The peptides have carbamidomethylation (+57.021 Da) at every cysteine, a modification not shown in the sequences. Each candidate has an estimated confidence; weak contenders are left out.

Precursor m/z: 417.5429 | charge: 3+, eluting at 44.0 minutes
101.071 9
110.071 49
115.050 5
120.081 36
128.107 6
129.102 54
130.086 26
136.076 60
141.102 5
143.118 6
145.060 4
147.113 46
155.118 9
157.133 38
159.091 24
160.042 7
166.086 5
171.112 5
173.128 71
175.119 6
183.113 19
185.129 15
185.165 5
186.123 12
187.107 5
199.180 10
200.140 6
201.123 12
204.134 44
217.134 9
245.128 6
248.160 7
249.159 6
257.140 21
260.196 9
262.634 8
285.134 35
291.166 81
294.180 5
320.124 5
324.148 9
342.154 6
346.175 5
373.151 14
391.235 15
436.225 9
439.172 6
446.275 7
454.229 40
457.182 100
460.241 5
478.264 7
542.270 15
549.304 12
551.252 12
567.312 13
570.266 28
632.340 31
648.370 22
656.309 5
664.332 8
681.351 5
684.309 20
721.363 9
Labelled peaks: {"147.113": "y1 +K", "204.134": "y2 +G", "291.166": "y3 +S", "454.229": "y4 +Y", "567.312": "y5 +L", "681.351": "y6 +N", "285.134": "b2 +HF", "342.154": "b3 +G", "457.182": "b4 +D", "570.266": "b5 +L", "684.309": "b6 +N", "129.102": "y1-H2O", "130.086": "y1-NH3", "186.123": "y2-H2O", "187.107": "y2-NH3", "549.304": "y5-H2O", "664.332": "y6-NH3", "324.148": "b3-H2O", "439.172": "b4-H2O", "257.140": "a2", "542.270": "a5", "656.309": "a6", "145.060": "SG internal", "320.124": "FGD internal", "110.071": "Imm-H", "120.081": "Imm-F", "136.076": "Imm-Y"}
Top candidate: HFGDLNLYSGK
Estimated probability: 99%
Modifications: none | Chemical formula: C57H83N15O17 | Calculated monoisotopic mass: 1249.6091 Da | Precursor error: -1.8 ppm | Matched intensity: 62% | Observed mass: 1249.607 Da

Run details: The peptides result from digestion with trypsin. Data were collected on Q Exactive.